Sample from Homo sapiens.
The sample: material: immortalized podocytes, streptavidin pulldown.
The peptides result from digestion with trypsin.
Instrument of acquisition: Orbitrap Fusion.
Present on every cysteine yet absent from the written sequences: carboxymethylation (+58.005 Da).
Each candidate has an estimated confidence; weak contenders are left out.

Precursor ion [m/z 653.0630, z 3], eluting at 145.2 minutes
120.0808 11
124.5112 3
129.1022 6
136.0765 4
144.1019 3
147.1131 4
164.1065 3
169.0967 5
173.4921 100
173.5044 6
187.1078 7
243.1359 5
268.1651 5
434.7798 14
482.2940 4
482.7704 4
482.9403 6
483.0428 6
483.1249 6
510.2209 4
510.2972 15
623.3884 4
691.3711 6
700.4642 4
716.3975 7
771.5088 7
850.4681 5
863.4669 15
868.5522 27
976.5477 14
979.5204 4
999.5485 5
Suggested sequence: TGSGKTLAFLIPAVELIVK (90%)
Modified residues: none
Calculated mass: 1956.1659 Da
Share of listed intensity explained: 41%
Cleavages seen: 7 of 18
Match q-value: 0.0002
Protein: ATP-dependent RNA helicase DDX18 (DDX18, Q9NVP1)
Order not shown by the fragments: T1-A8, V14-V18
Peak identities:
immonium F	120.08
y1-H2O	129.10
y1	147.11
PAV internal	268.17
y8++	434.78
PAVEL internal	510.30
y6	700.46
b8	716.40
y7	771.51
b9	863.47
y8	868.55
b10	976.55